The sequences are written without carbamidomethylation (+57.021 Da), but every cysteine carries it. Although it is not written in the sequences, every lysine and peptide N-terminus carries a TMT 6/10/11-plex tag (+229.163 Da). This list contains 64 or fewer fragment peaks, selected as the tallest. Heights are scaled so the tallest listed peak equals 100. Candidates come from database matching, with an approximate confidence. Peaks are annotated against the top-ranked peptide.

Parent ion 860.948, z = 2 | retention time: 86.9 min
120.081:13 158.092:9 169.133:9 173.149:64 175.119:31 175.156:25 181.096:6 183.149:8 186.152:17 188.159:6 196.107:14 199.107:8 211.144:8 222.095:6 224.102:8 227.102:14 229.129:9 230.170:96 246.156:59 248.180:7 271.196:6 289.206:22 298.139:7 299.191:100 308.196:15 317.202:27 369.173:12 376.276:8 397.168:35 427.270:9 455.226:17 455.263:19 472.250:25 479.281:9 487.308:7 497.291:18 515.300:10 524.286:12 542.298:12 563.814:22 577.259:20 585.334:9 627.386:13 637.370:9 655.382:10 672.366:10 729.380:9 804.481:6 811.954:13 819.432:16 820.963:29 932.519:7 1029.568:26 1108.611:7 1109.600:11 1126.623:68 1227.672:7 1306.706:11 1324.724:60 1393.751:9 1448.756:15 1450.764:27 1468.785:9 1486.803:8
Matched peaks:
- 120.08: imm. F
- 158.09: y1-NH3+
- 175.12: y1+
- 181.10: internal-PT-H2O
- 183.15: internal-PL-CO
- 199.11: internal-PT
- 211.14: internal-PL
- 227.10: internal-PE
- 229.13: y2-NH3+
- 230.17: cleaved tag
- 246.16: y2+
- 298.14: internal-PEA
- 308.20: internal-PPL
- 369.17: a1+
- 397.17: b1+
- 455.23: y4-NH3+
- 455.26: internal-PPLF
- 472.25: y4+
- 497.29: b3-H3PO4+
- 542.30: internal-PPLFS
- 563.81: y10++
- 577.26: b3-H2O+
- 585.33: y5+
- 655.38: internal-PPLFSL
- 672.37: y6+
- 804.48: b6-H3PO4+
- 811.95: precursor-H3PO4++
- 819.43: y7+
- 932.52: y8+
- 1029.57: y9+
- 1108.61: y10-H2O+
- 1109.60: y10-NH3+
- 1126.62: y10+
- 1227.67: y11+
- 1306.71: y12-H2O+
- 1324.72: y12+
Sequence: S(ph)PTPPLFSLPEAR
Confidence in the match: high, 99%
Mods: phosphorylation on S1
Formula: C73[13C]4H123N17[15N]O24P
Monoisotopic mass: 1719.8800 Da
Explained intensity: 59%
Bond coverage: 11 of 12
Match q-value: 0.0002
From protein: THO complex subunit 1 (THOC1, Q96FV9)
Protein positions: 2-14
Neutral mass: 1719.881 Da
Order not shown by the fragments: P10-E11

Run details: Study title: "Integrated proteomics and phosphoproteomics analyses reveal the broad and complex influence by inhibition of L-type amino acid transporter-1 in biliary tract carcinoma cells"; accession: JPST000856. The biological material was derived from Homo sapiens. Experimental condition: strain: HuCCT1; material: biliary tract cancer cells; extract: IMAC phosphopeptide enrichment. Proteolysis: trypsin. Run on Q Exactive.